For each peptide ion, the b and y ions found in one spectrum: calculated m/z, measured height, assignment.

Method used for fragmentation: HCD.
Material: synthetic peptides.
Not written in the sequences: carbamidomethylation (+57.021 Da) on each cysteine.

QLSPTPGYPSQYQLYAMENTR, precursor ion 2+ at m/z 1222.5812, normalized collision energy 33
{175.119, 83} "y1"
{242.150, 30} "b2"
{329.182, 21} "b3"
{390.210, 27} "y3"
{519.252, 9} "y4"
{650.293, 22} "y5"
{721.330, 29} "y6"
{884.393, 39} "y7"
{959.444, 19} "y16(2+)"
{997.477, 35} "y8"
{1125.536, 25} "y9"
{1288.599, 25} "y10"
{1416.658, 11} "y11"
{1503.690, 15} "y12"
{1600.742, 100} "y13"
{1763.806, 10} "y14"
{1917.880, 26} "y16"

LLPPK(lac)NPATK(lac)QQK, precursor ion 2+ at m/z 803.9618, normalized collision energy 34
{147.113, 7} "y1"
{227.175, 6} "b2"
{275.171, 4} "y2"
{603.346, 2} "y4"
{642.351, 10} "y10(2+)"
{690.878, 100} "y11(2+)"
{704.394, 3} "y5"
{872.484, 12} "y7"
{986.527, 8} "y8"
{1186.643, 4} "y9"
{1283.695, 8} "y10"
{1380.748, 9} "y11"

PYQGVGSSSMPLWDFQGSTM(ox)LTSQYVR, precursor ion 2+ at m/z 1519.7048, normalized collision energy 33
{175.119, 80} "y1"
{261.123, 51} "b2"
{389.182, 94} "b3"
{446.203, 100} "b4"
{545.272, 40} "b5"
{602.293, 36} "b6"
{652.341, 73} "y5"
{689.325, 43} "b7"
{753.389, 58} "y6"
{1258.610, 42} "y11"

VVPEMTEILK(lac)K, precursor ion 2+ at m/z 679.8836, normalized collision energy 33
{147.113, 25} "y1"
{199.144, 18} "b2"
{347.229, 36} "y2"
{460.313, 25} "y3"
{573.397, 18} "y4"
{580.815, 100} "y9(2+)"
{630.349, 3} "y10(2+)"
{702.440, 17} "y5"
{803.487, 38} "y6"
{934.528, 81} "y7"
{1063.570, 50} "y8"
{1160.623, 61} "y9"

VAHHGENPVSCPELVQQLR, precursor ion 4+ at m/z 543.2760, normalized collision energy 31
{171.113, 7} "b2"
{175.119, 100} "y1"
{288.203, 12} "y2"
{308.172, 2} "b3"
{373.172, 19} "b7(2+)"
{416.262, 13} "y3"
{421.699, 28} "b8(2+)"
{445.231, 10} "b4"
{471.233, 17} "b9(2+)"
{502.252, 3} "b5"
{514.749, 9} "b10(2+)"
{542.928, 6} "b15(3+)"
{594.764, 6} "b11(2+)"
{615.319, 3} "y10(2+)"
{643.389, 48} "y5"
{707.812, 11} "b13(2+)"
{745.338, 15} "b7"
{756.473, 39} "y6"
{842.390, 3} "b8"
{863.433, 3} "y15(2+)"
{941.459, 18} "b9"
{982.568, 10} "y8"
{998.489, 4} "b18(2+)"
{1028.491, 6} "b10"
{1188.521, 3} "b11"

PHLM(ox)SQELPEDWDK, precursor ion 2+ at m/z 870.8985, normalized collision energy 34
{147.113, 23} "y1"
{235.119, 100} "b2"
{262.140, 14} "y2"
{448.219, 34} "y3"
{563.246, 13} "y4"
{789.341, 74} "y6"
{839.372, 12} "b7"
{952.456, 25} "b8"
{1246.559, 12} "y10"

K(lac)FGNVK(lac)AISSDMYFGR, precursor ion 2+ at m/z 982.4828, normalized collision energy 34
{175.119, 100} "y1"
{232.140, 9} "y2"
{348.192, 36} "b2"
{379.209, 20} "y3"
{405.213, 19} "b3"
{519.256, 33} "b4"
{618.325, 23} "b5"
{673.313, 39} "y5"
{875.372, 14} "y7"
{962.404, 60} "y8"
{1075.488, 21} "y9"
{1146.525, 64} "y10"
{1346.641, 36} "y11"
{1422.693, 29} "b12"

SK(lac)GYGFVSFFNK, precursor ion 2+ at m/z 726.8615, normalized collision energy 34
{147.113, 35} "y1"
{261.156, 86} "y2"
{288.155, 78} "b2"
{345.177, 100} "b3"
{408.224, 53} "y3"
{555.293, 39} "y4"
{583.287, 5} "y10(2+)"
{642.325, 67} "y5"
{741.393, 31} "y6"
{945.483, 48} "y8"
{1108.546, 22} "y9"
{1165.568, 86} "y10"

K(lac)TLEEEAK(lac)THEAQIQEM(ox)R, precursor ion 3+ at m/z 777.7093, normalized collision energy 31
{175.119, 35} "y1"
{302.171, 100} "b2"
{322.154, 16} "y2"
{415.255, 45} "b3"
{451.197, 9} "y3"
{544.298, 21} "b4"
{579.272, 46} "y9(2+)"
{629.796, 12} "y10(2+)"
{656.325, 14} "b10(2+)"
{692.340, 13} "y5"
{729.854, 8} "y11(2+)"
{765.372, 66} "y12(2+)"
{802.383, 5} "b6"
{820.394, 23} "b13(2+)"
{820.398, 23} "y6"
{829.894, 21} "y13(2+)"
{873.420, 5} "b7"
{891.435, 29} "y7"
{894.415, 43} "y14(2+)"
{958.936, 77} "y15(2+)"
{1005.487, 4} "b16(2+)"
{1015.478, 99} "y16(2+)"
{1020.478, 21} "y8"
{1066.002, 42} "y17(2+)"
{1073.536, 25} "b8"
{1157.537, 32} "y9"
{1258.584, 12} "y10"
{1440.685, 3} "b11"
{1458.701, 1} "y11"
{1529.738, 4} "y12"

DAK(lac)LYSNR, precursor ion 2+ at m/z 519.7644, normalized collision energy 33
{175.119, 7} "y1"
{187.071, 7} "b2"
{289.162, 3} "y2"
{326.674, 1} "y5(2+)"
{376.194, 23} "y3"
{387.187, 59} "b3"
{426.732, 7} "y6(2+)"
{462.251, 1} "y7(2+)"
{500.271, 3} "b4"
{539.257, 84} "y4"
{652.341, 100} "y5"
{663.335, 1} "b5"
{852.457, 23} "y6"
{923.495, 1} "y7"

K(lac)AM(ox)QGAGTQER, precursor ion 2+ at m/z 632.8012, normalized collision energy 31
{175.119, 27} "y1"
{272.160, 62} "b2"
{304.162, 11} "y2"
{331.167, 1} "y6(2+)"
{359.678, 1} "y7(2+)"
{419.196, 49} "b3"
{423.707, 1} "y8(2+)"
{432.220, 11} "y3"
{481.224, 1} "b9(2+)"
{497.225, 25} "y9(2+)"
{532.743, 1} "y10(2+)"
{533.268, 12} "y4"
{547.254, 6} "b4"
{590.289, 54} "y5"
{604.276, 6} "b5"
{661.326, 34} "y6"
{675.313, 7} "b6"
{718.348, 100} "y7"
{732.334, 2} "b7"
{833.382, 1} "b8"
{846.406, 69} "y8"
{993.442, 47} "y9"
{1064.479, 21} "y10"
{1090.483, 1} "b10"

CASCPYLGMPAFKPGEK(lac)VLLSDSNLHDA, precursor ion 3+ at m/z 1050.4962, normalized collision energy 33
{342.141, 100} "y3"
{858.359, 39} "y8"
{971.443, 29} "y9"
{1055.544, 63} "y19(2+)"
{1084.527, 41} "y10"
{1121.065, 22} "y20(2+)"
{1149.575, 28} "y21(2+)"
{1383.711, 24} "y12"
{1666.828, 64} "y15"

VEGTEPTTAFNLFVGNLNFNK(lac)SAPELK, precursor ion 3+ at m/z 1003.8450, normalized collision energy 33
{147.113, 8} "y1"
{229.118, 19} "b2"
{260.197, 27} "y2"
{286.140, 6} "b3"
{387.187, 6} "b4"
{389.239, 3} "y3"
{422.742, 1} "y7(2+)"
{479.764, 1} "y8(2+)"
{486.292, 100} "y4"
{516.230, 12} "b5"
{553.298, 1} "y9(2+)"
{557.329, 22} "y5"
{610.320, 1} "y10(2+)"
{613.283, 1} "b6"
{644.361, 30} "y6"
{666.862, 1} "y11(2+)"
{714.330, 2} "b7"
{801.928, 1} "y14(2+)"
{815.378, 3} "b8"
{844.477, 13} "y7"
{886.415, 11} "b9"
{958.520, 20} "y8"
{1033.484, 7} "b10"
{1105.589, 17} "y9"
{1147.527, 16} "b11"
{1219.632, 29} "y10"
{1260.611, 14} "b12"
{1262.621, 3} "b23(2+)"
{1332.716, 5} "y11"
{1407.679, 3} "b13"
{1446.759, 4} "y12"
{1503.780, 18} "y13"
{1506.747, 2} "b14"
{1563.769, 1} "b15"
{1602.849, 6} "y14"
{1677.812, 1} "b16"
{1749.917, 2} "y15"
{1863.001, 1} "y16"

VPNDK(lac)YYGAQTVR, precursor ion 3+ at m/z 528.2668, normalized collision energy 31
{175.119, 38} "y1"
{197.128, 7} "b2"
{252.150, 4} "y4(2+)"
{274.187, 7} "y2"
{287.669, 1} "y5(2+)"
{311.171, 2} "b3"
{313.661, 4} "b5(2+)"
{316.180, 2} "y6(2+)"
{375.235, 32} "y3"
{397.711, 2} "y7(2+)"
{426.198, 7} "b4"
{503.294, 52} "y4"
{505.235, 3} "b8(2+)"
{574.331, 25} "y5"
{626.314, 52} "b5"
{631.352, 100} "y6"
{655.307, 1} "b11(2+)"
{742.362, 1} "y12(2+)"
{789.378, 51} "b6"
{794.416, 30} "y7"
{952.441, 1} "b7"
{957.479, 3} "y8"
{1009.463, 13} "b8"
{1080.500, 1} "b9"